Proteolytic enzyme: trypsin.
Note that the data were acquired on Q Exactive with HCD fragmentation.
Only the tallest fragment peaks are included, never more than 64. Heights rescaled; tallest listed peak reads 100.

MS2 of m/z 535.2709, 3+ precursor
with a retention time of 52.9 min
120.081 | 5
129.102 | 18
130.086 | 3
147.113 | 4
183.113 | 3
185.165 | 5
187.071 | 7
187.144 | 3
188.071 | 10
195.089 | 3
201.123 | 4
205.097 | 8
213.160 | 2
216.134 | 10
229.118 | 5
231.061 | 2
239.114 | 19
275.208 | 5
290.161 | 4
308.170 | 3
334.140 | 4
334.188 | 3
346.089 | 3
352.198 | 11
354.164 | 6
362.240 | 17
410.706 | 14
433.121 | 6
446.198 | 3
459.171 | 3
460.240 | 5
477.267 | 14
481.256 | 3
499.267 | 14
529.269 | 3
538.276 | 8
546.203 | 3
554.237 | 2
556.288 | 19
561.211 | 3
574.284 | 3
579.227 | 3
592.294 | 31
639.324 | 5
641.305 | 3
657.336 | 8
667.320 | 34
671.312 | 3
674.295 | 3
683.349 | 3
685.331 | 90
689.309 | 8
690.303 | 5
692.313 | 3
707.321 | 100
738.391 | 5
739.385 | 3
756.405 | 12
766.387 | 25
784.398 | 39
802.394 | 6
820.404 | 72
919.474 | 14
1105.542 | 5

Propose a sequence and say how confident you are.
HTIFGEVLDDDSKK
Estimated probability: 0.99
Alternatives: none

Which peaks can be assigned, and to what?
m/z 147.11: y1
m/z 275.21: y2
m/z 362.24: y3
m/z 477.27: y4
m/z 592.29: y5
m/z 707.32: y6
m/z 354.16: y6^2
m/z 820.40: y7
m/z 410.71: y7^2
m/z 919.47: y8
m/z 460.24: y8^2
m/z 1105.54: y10
m/z 683.35: y12^2
m/z 239.11: b2
m/z 352.20: b3
m/z 499.27: b4
m/z 556.29: b5
m/z 685.33: b6
m/z 784.40: b7
m/z 129.10: y1-H2O
m/z 130.09: y1-NH3
m/z 574.28: y5-H2O
m/z 689.31: y6-H2O
m/z 802.39: y7-H2O
m/z 334.19: b3-H2O
m/z 481.26: b4-H2O
m/z 538.28: b5-H2O
m/z 667.32: b6-H2O
m/z 766.39: b7-H2O
m/z 657.34: a6
m/z 756.41: a7
m/z 529.27: parent-H2O^3
m/z 185.17: int. VL-CO
m/z 187.07: int. GE
m/z 201.12: int. EV-CO
m/z 205.10: int. FG
m/z 213.16: int. VL
m/z 216.13: int. SK
m/z 229.12: int. EV
m/z 231.06: int. DD
m/z 334.14: int. FGE
m/z 346.09: int. DDD
m/z 433.12: int. DDDS
m/z 459.17: int. LDDD
m/z 120.08: immonium F